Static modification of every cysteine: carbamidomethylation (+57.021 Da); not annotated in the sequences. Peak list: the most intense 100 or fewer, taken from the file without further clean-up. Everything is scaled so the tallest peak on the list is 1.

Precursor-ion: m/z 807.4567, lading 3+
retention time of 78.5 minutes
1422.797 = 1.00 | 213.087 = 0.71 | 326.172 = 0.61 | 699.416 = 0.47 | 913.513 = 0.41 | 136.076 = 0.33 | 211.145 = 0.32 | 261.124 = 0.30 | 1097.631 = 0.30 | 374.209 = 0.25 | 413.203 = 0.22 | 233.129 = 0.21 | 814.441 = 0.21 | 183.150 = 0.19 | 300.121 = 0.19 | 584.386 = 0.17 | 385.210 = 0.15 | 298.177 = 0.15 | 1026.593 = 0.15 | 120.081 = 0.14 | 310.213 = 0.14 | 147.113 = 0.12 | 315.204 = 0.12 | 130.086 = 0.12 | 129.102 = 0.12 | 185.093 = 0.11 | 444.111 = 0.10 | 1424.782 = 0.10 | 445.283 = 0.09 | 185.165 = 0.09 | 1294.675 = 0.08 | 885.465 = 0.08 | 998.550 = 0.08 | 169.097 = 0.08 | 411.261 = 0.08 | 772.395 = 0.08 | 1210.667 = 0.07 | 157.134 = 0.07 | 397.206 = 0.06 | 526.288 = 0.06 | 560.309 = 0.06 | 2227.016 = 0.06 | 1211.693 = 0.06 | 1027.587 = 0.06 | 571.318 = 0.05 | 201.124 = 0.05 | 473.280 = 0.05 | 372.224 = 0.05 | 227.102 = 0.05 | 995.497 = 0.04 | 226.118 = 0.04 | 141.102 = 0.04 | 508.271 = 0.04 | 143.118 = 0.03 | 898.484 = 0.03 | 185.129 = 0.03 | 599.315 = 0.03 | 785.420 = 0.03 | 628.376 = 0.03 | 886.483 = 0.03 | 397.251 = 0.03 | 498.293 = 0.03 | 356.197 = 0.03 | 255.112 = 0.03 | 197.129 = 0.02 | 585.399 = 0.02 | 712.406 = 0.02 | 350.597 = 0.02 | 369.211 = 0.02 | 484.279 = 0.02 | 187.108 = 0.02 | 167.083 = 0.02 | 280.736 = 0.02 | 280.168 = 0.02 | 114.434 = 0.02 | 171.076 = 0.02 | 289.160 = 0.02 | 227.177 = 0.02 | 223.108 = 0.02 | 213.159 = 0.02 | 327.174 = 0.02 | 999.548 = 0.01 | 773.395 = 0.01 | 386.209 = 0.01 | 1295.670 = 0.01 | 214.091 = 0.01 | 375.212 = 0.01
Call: YPLVSPDIIPDIAIVDDRIPAK, 99%
Monoisotopic mass: 2419.3363 Da; Precursor error: +5.0 ppm; Intensity explained: 83%; Cleavages seen: 15 of 21; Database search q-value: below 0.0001; Order taken from the database: Y1-P2, P6-D7, P10-I12, R18-I19, P20-A21
Peaks accounted for:
  129.102 y1-H2O
  130.086 y1-NH3
  136.076 immonium Y
  141.102 internal-PA-CO
  147.113 y1
  157.134 internal-IA-CO
  167.083 internal-SP-H2O
  169.097 internal-PA
  183.150 internal-PL-CO
  185.093 internal-SP
  185.129 internal-IA
  185.165 internal-LV-CO
  187.108 internal-VS
  201.124 y2-NH3
  211.145 internal-PL
  213.087 internal-PD
  213.159 internal-LV
  214.091 internal-PD iso1
  227.177 internal-II
  233.129 a2
  261.124 b2
  298.177 y3-NH3
  300.121 internal-SPD
  310.213 internal-PLV
  315.204 y3
  326.172 internal-PDI
  327.174 internal-PDI iso1
  356.197 b3-H2O
  374.209 b3
  375.212 b3 iso1
  397.206 internal-PDIA
  411.261 y4-NH3
  413.203 internal-SPDI
  445.283 a4
  473.280 b4
  560.309 b5
  584.386 y5
  699.416 y6
  772.395 b7
  773.395 b7 iso1
  814.441 y7
  885.465 b8
  913.513 y8
  998.550 b9
  999.548 b9 iso1
  1026.593 y9
  1097.631 y10
  1422.797 y13

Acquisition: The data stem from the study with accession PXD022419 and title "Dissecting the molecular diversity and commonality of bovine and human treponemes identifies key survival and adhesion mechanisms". The sample: material: cell pellet. The proteins underwent trypsin digestion. Mass spectrometer used: Q Exactive.